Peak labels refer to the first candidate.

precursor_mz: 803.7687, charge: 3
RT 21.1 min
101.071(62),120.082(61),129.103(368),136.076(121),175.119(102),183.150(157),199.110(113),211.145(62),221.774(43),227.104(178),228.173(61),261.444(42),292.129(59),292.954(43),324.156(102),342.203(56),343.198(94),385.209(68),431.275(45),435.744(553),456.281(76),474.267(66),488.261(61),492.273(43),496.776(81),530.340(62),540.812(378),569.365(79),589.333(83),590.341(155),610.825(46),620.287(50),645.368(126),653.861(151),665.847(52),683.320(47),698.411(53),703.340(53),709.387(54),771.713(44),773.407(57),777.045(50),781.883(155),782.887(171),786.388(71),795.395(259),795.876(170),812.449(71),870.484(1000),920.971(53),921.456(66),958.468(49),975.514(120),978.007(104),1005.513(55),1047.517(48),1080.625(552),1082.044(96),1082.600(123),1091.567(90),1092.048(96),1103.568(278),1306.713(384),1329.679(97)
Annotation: 175.12 [y1]; 431.28 [y3]; 530.34 [y4]; 645.37 [y5]; 870.48 [y7]; 435.74 [y7(2+)]; 1080.63 [y9]; 540.81 [y9(2+)]; 1306.71 [y11]; 653.86 [y11(2+)]; 920.97 [y15(2+)]; 1091.57 [y18(2+)]; 228.17 [b2]; 343.20 [b3]; 456.28 [b4]; 569.37 [b5]; 698.41 [b6]; 812.45 [b7]; 975.51 [b8]; 488.26 [b8(2+)]; 1103.57 [b9]; 1329.68 [b11]; 709.39 [y12-NH3(2+)]; 211.15 [b2-NH3]; 199.11 [int PE-CO]; 227.10 [int PE]; 292.13 [int YQ]; 324.16 [int PEP]; 342.20 [int DII]; 101.07 [immonium Q]; 136.08 [immonium Y]
Proposed peptide: VKDIIENYQPEPLPQDVQKR
Match confidence: 0.99
Chemical formula: C107H173N29O34 | Calculated mass: 2408.2700 Da | Explained intensity: 63% | Cleavages seen: 14 of 19 | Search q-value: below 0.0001 | Protein: Trimethylamine methyltransferase MttB (DEACI_1268, A0A8S0Y2C3) | Protein positions: 453-472 | Species: Acididesulfobacillus acetoxydans | Neutral mass: 2408.284 Da | Stretches of unproven order: V1-K2, P10-E11, P12-L13, P14-Q15, Q18-K19

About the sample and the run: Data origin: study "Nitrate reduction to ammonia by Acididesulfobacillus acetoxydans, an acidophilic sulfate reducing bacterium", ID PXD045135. The sample under study is from Acididesulfobacillus acetoxydans. Recorded for this sample: strain: DSM 29876; material: cells; medium: anoxic basal medium with glycerol and yeast extract; time: mid-exponential phase; treatment: nitrate as electron acceptor (20 mM nitrate). The digesting enzyme was trypsin. The instrument in this experiment was Orbitrap Exploris 480; ions were fragmented by HCD.